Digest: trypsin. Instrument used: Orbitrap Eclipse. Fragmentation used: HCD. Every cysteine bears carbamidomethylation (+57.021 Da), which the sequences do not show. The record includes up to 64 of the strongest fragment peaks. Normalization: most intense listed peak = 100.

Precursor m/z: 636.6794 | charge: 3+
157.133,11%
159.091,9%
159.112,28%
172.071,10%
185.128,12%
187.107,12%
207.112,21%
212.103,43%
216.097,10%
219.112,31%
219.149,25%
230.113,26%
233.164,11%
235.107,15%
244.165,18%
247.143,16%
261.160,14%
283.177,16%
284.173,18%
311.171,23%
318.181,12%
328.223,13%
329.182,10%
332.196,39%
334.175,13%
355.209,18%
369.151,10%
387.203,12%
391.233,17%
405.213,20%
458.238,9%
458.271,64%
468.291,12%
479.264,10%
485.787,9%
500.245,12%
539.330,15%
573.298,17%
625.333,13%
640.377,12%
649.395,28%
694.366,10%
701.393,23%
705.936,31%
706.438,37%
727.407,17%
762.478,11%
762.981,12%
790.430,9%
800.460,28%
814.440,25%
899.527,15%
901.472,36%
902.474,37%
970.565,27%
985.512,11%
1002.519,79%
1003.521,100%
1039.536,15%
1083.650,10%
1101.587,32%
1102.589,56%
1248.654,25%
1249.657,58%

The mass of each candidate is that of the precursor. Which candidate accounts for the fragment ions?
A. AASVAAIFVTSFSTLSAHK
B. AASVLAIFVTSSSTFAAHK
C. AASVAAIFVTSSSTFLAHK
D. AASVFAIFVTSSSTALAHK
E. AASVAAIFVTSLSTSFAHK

Final answer: D, AASVFAIFVTSSSTALAHK. Matched b and y ions per candidate: 5 for A, 5 for B, 6 for C, 14 for D and 5 for E.

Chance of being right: 0.99
Explained peaks:
1002.519	y(10)
212.103	b(3)-18
332.196	internal-FAI
902.474	y(9) 13C
901.472	y(9)
1101.587	y(11)
230.113	b(3)
1248.654	y(12)
814.440	y(8)
311.171	b(4)-18
405.213	internal-ASVF
284.173	y(2)
355.209	y(3)
727.407	y(7)
539.330	y(5)
334.175	internal-SVF
640.377	y(6)
468.291	y(4)
318.181	internal-VFA
479.264	internal-FAIF
329.182	b(4)
458.238	b(5)-18
790.430	y(15)^2